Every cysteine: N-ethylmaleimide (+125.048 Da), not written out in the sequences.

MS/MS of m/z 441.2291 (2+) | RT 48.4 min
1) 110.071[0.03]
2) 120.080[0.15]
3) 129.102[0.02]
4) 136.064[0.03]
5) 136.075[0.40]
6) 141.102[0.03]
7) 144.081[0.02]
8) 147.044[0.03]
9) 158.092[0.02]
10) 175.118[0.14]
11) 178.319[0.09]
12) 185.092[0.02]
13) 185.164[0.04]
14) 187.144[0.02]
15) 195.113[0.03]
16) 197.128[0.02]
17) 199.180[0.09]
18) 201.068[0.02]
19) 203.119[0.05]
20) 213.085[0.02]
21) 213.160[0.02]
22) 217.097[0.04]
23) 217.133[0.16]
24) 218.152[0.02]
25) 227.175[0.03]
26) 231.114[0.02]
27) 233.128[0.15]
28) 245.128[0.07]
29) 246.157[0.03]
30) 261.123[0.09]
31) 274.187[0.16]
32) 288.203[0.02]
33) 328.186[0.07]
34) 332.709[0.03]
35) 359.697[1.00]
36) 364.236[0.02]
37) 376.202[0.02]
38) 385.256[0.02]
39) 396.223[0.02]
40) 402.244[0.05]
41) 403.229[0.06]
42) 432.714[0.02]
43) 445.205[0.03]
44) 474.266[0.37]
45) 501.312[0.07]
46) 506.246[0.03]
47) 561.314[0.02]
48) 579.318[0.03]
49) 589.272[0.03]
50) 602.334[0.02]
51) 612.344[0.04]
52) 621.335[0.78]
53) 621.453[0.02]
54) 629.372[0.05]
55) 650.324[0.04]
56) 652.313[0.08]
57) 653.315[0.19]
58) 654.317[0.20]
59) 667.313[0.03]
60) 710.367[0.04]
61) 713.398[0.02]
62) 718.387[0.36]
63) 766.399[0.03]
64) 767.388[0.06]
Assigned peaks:
| m/z | ion |
|---|---|
| 175.118 | y1 +R |
| 274.187 | y2 +V |
| 403.229 | y3 +E |
| 474.266 | y4 +A |
| 621.335 | y5 +F |
| 718.387 | y6 +P |
| 359.697 | y6++ |
| 261.123 | b2 +YP |
| 158.092 | y1-NH3 |
| 233.128 | a2 |
| 432.714 | precursor-NH3++ |
| 217.133 | int. PF-CO |
| 245.128 | int. PF |
| 445.205 | int. PFAE |
| 120.080 | immonium F |
| 136.075 | immonium Y |
Leading candidate: YPFAEVR
Confidence in the match: firm
Next best: none
Mods: none; Monoisotopic mass: 880.4443 Da; Mass error: -0.7 ppm; Matched intensity: 67%; Cleavages seen: 6 of 6; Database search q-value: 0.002; Cleavage: one end was not made by the enzyme; Order not fixed by the main ion series: none

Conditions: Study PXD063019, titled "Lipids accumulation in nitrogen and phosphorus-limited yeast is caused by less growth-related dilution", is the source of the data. The study covers Yarrowia lipolytica and Rhodotorula toruloides. Sample conditions: strain: IFO0880; material: cells; method: label-free data-dependent acquisition, Orbitrap Fusion Lumos. Proteins were digested with trypsin. Precursor fragmentation: HCD.